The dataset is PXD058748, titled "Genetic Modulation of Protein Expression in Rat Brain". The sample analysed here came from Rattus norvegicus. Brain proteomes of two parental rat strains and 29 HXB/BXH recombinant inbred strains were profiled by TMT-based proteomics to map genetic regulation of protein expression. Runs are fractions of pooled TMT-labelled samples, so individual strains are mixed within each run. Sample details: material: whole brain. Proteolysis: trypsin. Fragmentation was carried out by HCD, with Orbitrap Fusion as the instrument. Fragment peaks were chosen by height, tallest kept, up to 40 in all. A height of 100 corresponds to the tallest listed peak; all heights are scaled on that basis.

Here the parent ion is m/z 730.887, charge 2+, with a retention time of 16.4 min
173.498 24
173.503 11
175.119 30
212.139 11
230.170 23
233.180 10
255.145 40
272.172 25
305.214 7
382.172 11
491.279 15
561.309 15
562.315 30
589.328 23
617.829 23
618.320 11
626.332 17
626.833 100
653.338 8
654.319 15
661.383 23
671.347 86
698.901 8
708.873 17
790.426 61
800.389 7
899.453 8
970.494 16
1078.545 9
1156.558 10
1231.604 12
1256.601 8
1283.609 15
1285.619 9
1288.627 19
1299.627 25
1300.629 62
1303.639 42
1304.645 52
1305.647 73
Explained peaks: 175.12 (y1); 272.17 (y2); 671.35 (y7); 800.39 (y8); 899.45 (y9); 970.49 (y10); 491.28 (b2); 562.32 (b3); 661.38 (b4); 790.43 (b5); 255.15 (y2-NH3); 653.34 (y7-H2O); 654.32 (y7-NH3); 305.21 (whole tag)
Top hit: [TMTpro]-GEAVEPSGGTPR (confidence 0.99)
Mods: a TMTpro tag on the N-terminus; Elemental formula: C55[13C]7H102N16[15N]2O22; Intensity explained: 37%; Bond coverage: 6 of 11; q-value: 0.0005; Protein: F-actin monooxygenase (Mical3, A0ABK0L0V3); Position in protein: 2020-2031; Protein's organism: Rattus norvegicus; Order not fixed by the main ion series: G1-E2, P6-T10